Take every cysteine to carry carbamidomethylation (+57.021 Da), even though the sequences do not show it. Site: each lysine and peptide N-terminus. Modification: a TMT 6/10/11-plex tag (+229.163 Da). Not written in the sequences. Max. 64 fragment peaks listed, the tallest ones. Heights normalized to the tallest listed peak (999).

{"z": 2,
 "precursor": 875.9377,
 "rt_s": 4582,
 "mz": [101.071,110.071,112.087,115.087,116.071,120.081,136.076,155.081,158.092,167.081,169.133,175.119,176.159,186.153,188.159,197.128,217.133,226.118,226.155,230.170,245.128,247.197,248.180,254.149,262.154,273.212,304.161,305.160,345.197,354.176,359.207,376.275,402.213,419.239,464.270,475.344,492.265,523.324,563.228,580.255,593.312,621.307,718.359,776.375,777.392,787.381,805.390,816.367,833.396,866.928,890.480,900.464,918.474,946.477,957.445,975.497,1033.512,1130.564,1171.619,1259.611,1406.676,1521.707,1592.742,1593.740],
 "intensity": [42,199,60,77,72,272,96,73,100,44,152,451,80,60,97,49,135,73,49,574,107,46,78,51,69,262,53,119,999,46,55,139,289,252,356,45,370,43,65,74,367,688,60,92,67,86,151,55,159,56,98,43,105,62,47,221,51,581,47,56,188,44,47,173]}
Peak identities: none made
Assignment: unidentified
Precursor neutral mass: 1749.861 Da

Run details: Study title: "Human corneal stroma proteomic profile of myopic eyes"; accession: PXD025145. Origin (species): Homo sapiens. The peptides come from proteins digested with trypsin. Instrument = Q Exactive; fragmentation = HCD.